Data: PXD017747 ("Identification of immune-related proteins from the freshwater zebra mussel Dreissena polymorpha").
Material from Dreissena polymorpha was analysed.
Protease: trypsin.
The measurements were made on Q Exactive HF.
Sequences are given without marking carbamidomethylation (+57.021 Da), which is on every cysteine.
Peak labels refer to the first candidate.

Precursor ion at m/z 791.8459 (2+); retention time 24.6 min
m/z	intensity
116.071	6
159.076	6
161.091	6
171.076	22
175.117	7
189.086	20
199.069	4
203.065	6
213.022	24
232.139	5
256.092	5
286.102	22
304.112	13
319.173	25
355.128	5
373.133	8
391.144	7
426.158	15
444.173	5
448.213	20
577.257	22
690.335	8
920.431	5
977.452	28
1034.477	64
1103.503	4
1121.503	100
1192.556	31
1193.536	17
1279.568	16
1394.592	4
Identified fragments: 175.117 y1 +R; 232.139 y2 +G; 319.173 y3 +S; 448.213 y4 +E; 577.257 y5 +E; 690.335 y6 +L; 920.431 y8 +ET; 977.452 y9 +G; 1034.477 y10 +G; 1121.503 y11 +S; 1192.556 y12 +A; 1279.568 y13 +S; 1394.592 y14 +D; 189.086 b2 +ST; 304.112 b3 +D; 391.144 b4 +S; 1103.503 y11-H2O; 171.076 b2-H2O; 286.102 b3-H2O; 373.133 b4-H2O; 444.173 b5-H2O; 161.091 a2; 159.076 internal SA; 203.065 internal DS
Peptide call: STDSASGGETLEESGR
Confidence: almost certain, 99%
Mods: none; Elemental formula: C60H99N19O31; Monoisotopic mass: 1581.6754 Da; Intensity explained: 86%; Backbone bonds with an ion: 13 of 15; Order not shown by the fragments: S1-T2, E9-T10